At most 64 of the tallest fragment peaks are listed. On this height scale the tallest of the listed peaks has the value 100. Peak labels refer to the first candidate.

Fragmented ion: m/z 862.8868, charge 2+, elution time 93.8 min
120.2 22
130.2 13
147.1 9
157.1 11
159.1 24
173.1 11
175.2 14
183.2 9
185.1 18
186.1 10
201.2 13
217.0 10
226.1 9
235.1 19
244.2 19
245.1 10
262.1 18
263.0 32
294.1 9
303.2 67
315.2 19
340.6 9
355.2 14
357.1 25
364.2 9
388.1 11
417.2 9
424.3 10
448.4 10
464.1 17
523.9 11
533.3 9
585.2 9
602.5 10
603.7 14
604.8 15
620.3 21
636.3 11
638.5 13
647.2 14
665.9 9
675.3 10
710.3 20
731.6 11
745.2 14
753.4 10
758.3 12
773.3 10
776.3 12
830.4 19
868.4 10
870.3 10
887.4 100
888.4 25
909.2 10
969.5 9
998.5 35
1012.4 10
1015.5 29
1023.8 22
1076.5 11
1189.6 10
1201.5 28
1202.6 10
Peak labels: 175.2 y1; 303.2 y2; 533.3 y4; 620.3 y5; 830.4 y7; 887.4 y8; 1015.5 y9; 1201.5 y10; 263.0 b2; 710.3 b5; 157.1 y1-H2O; 998.5 y9-NH3; 235.1 a2; 159.1 immonium W; 888.4 y8 iso1; 1202.6 y10 iso1
Candidate peptides:
1. FDFNWQGPLSDDQR (99%)
Modified residues: none
Elemental formula: C77H105N21O25
Monoisotopic mass: 1723.7590 Da
Error: -0.0 ppm
Intensity explained: 44%
Bonds covered: 9 of 13
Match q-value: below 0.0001

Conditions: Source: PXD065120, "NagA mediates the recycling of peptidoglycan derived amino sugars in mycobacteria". The origin of the sample is Mycolicibacterium smegmatis. Sample details: material: whole cells; medium: Middlebrook 7H9; time: mid-exponential phase (OD600 0.8); genotype: nagA deletion mutant. Protease for the digest: trypsin. Acquired on Orbitrap Fusion. Fragment m/z values are accurate only to about 0.5.